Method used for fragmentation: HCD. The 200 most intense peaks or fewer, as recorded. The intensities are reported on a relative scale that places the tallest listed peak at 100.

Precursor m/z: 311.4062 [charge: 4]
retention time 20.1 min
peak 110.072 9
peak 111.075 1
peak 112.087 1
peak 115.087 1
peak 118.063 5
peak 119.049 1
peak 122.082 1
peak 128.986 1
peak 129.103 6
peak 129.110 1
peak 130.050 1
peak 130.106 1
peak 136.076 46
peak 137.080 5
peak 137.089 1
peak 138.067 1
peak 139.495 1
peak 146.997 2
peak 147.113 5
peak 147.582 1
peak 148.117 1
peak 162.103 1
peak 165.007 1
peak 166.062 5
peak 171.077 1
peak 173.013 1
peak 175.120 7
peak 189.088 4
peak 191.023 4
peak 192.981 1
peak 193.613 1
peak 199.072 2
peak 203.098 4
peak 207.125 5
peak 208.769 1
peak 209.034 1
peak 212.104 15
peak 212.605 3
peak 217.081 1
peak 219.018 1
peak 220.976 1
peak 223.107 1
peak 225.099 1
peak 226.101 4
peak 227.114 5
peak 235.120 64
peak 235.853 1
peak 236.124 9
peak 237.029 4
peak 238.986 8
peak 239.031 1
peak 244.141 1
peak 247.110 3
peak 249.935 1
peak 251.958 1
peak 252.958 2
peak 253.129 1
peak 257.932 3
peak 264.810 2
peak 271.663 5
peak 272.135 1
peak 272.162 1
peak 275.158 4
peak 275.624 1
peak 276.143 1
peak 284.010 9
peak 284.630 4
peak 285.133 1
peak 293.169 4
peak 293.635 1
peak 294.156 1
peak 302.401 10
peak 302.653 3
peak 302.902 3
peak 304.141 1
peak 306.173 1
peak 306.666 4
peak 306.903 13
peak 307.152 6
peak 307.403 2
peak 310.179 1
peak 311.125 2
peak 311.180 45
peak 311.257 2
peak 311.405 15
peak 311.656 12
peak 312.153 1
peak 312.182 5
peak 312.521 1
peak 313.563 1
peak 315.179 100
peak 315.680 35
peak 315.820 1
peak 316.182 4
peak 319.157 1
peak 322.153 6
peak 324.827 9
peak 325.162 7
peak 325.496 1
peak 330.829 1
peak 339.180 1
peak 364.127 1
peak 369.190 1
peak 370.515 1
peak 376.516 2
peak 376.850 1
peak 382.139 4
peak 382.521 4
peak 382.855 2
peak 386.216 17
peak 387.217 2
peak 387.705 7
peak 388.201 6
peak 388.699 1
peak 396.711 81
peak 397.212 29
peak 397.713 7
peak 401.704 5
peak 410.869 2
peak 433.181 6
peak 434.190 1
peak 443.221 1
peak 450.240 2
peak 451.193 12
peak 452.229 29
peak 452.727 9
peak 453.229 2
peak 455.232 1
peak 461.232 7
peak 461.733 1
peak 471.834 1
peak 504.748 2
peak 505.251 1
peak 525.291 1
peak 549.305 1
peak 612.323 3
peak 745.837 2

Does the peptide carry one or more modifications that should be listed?
None.

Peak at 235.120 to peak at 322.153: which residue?
The gap is 87.033, which matches serine (S), residue mass 87.032.

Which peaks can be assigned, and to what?
  175.12 y1
  386.22 y3
  193.61 y3^2
  271.66 y4^2
  315.18 y5^2
  396.71 y6^2
  264.81 y6^3
  461.23 y7^2
  504.75 y8^2
  382.52 y9^3
  235.12 b2
  118.06 b2^2
  322.15 b3
  451.19 b4
  226.10 b4^2
  272.14 y2-NH3
  369.19 y3-NH3
  525.29 y4-NH3
  612.32 y5-NH3
  306.17 y5-H2O^2
  306.67 y5-NH3^2
  387.71 y6-H2O^2
  388.20 y6-NH3^2
  452.23 y7-H2O^2
  304.14 b3-H2O
  433.18 b4-H2O
  207.13 a2
  294.16 a3
  306.90 p-H2O^4
  307.15 p-NH3^4
  311.41 p^4
  189.09 int(SE-CO)
  199.07 int(SE-H2O)
  212.10 int(PN)
  217.08 int(SE)
  225.10 int(HS)
  244.14 int(SR)
  110.07 immonium H
  112.09 immonium R-NH3
  136.08 immonium Y
  111.08 immonium H isotope
  137.08 immonium Y isotope
  236.12 b2 isotope
  272.16 y4^2 isotope
  307.40 p-NH3^4 isotope
  311.66 p^4 isotope
  315.68 y5^2 isotope
  316.18 y5^2 2nd isotope
  382.86 y9^3 isotope
  387.22 y3 isotope
  388.70 y6-NH3^2 isotope
  397.21 y6^2 isotope
  397.71 y6^2 2nd isotope
  452.73 y7-H2O^2 isotope
  453.23 y7-H2O^2 2nd isotope
  461.73 y7^2 isotope
  505.25 y8^2 isotope

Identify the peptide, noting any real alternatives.
1. PHSEYSRPNR: 0.99

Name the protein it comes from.
WD repeat-containing protein 20 (WDR20, Q8TBZ3), residues 28 to 37.

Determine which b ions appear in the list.
b2, b3 and b4.